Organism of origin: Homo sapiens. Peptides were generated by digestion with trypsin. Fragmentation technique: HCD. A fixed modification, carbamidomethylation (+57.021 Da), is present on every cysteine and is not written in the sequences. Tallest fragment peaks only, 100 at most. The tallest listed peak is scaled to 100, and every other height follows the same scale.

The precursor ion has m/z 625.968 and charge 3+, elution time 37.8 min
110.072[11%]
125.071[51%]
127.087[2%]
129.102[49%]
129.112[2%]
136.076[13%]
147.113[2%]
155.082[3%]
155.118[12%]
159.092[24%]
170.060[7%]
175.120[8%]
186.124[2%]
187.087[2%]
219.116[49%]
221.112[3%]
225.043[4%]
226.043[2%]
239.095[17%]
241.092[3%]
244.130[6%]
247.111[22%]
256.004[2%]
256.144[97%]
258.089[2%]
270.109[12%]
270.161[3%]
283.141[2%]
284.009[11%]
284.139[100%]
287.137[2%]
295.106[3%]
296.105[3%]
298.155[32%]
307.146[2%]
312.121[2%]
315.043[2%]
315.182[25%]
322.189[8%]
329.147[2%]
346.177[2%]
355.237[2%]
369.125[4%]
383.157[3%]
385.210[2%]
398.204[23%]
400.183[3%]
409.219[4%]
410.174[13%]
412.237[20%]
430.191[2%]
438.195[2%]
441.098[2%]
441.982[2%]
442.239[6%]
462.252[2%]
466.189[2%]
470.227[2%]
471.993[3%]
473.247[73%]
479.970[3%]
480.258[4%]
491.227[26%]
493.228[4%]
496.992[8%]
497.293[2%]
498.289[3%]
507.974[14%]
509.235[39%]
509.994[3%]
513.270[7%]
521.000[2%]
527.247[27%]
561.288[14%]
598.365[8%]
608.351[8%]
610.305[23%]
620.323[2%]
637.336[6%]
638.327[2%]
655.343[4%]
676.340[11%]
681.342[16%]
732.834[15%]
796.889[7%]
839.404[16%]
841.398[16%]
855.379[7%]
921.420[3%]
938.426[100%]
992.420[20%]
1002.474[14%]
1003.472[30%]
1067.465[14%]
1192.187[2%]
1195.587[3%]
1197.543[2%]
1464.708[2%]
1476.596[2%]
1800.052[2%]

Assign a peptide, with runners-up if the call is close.
PWKPGDKEPCAHPNSR
Certainty: 99%

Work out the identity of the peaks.
175.120 [y1], 473.247 [y4], 610.305 [y5], 938.426 [y8], 1067.465 [y9], 1195.587 [y10], 732.834 [y13^2], 796.889 [y14^2], 284.139 [b2], 412.237 [b3], 681.342 [b6], 256.144 [a2], 127.087 [internal PG-28], 155.082 [internal PG], 244.130 [internal DK], 258.089 [internal PC], 270.109 [internal PGD], 315.182 [internal WK], 398.204 [internal KPGD], 430.191 [internal GDKE], 466.189 [internal PCAH], 470.227 [internal DKEP], 527.247 [internal PGDKE], 110.072 [imm H], 159.092 [imm W]
Further peaks fit a co-eluting peptide: M(ox)VYYGKPSCK [z=2] - 147.113 [y1], 247.111 [b2], 307.146 [y2], 410.174 [b3], 491.227 [y4], 839.404 [y7], 1002.474 [y8]